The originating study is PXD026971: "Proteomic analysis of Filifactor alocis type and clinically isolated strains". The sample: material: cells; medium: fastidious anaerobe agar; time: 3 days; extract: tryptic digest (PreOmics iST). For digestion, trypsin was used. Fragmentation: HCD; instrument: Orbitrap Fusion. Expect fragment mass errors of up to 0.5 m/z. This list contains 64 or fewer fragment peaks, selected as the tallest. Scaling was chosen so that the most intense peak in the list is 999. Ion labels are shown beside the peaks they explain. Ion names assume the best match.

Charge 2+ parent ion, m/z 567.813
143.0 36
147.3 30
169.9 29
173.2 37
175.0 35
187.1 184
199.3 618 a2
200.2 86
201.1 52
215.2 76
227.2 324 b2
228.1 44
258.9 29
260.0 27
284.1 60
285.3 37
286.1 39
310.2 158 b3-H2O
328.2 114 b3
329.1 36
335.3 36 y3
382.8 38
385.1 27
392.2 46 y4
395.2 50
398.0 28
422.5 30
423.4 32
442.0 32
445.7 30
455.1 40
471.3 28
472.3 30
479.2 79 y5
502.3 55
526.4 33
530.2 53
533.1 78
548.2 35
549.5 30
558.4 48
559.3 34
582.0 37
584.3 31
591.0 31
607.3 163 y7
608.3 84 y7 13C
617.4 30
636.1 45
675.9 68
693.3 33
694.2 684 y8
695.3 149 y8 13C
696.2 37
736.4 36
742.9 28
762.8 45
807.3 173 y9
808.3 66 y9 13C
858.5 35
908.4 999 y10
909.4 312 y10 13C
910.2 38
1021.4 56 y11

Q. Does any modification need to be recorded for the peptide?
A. No, there is none to report.

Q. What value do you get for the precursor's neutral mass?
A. 1133.611 Da, found by subtracting 1.00728 from the m/z and multiplying the difference by 2.

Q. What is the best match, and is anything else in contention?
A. IITISGASGGMK (confidence 99%)

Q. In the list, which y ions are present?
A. y3, y4, y5, y7, y8, y9, y10 and y11.

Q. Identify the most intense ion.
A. Identity of m/z 908.4: y10 - the last 10 residues (TISGASGGMK), charge 1+.